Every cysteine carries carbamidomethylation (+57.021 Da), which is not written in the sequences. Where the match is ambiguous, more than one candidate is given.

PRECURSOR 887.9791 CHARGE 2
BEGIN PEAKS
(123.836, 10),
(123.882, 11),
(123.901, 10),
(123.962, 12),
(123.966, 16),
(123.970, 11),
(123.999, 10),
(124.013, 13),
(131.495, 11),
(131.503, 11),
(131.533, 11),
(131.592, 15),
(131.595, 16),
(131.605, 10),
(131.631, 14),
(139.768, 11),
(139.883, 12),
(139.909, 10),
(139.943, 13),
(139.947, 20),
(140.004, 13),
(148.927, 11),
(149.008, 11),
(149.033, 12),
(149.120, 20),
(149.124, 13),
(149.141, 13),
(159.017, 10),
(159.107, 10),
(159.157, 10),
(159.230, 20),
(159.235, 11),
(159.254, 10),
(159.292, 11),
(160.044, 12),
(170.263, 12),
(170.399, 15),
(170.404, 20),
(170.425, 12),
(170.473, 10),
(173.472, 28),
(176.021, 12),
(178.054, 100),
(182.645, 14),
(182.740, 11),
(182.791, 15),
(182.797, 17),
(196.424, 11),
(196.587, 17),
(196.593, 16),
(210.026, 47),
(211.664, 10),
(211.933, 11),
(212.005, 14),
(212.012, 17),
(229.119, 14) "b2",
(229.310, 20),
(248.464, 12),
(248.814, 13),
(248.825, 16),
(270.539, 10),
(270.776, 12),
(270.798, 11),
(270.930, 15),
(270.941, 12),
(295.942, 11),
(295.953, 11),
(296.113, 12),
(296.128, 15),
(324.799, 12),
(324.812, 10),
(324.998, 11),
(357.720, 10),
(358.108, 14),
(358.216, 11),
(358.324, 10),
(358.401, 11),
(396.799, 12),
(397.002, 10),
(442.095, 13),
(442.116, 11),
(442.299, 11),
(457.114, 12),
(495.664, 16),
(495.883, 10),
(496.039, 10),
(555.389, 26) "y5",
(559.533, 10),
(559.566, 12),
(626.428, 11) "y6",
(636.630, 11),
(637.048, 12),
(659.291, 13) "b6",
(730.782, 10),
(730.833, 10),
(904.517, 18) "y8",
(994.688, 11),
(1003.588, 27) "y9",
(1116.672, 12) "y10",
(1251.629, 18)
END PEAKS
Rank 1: IDVSDEIVDYAPVIVK (prob. 90%)
PTMs: none
Elemental formula: C81H131N17O27
Theoretical neutral mass: 1773.9400 Da
Error: +2.0 ppm
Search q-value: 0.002
Protein: Chemotaxis protein CheA (cheA, Q1PXP0)
Residues: 129-144
Organism: Kuenenia stuttgartiensis
Precursor neutral mass: 1773.944 Da
Order not shown by the fragments: I1-D2, V3-E6, D9-Y10, P12-K16

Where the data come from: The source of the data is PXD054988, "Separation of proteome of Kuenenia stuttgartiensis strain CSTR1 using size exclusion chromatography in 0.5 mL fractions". Source species: Candidatus Kuenenia stuttgartensis. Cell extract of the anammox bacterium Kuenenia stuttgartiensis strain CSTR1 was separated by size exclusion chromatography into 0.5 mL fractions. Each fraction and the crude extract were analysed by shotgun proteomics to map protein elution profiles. The sample: run type: fraction series; strain: CSTR1; material: cell extract; extract: size exclusion fraction F17 (0.5 mL); fraction: F17. The proteins were cleaved with trypsin. Instrument: Orbitrap Fusion (fragmentation by HCD).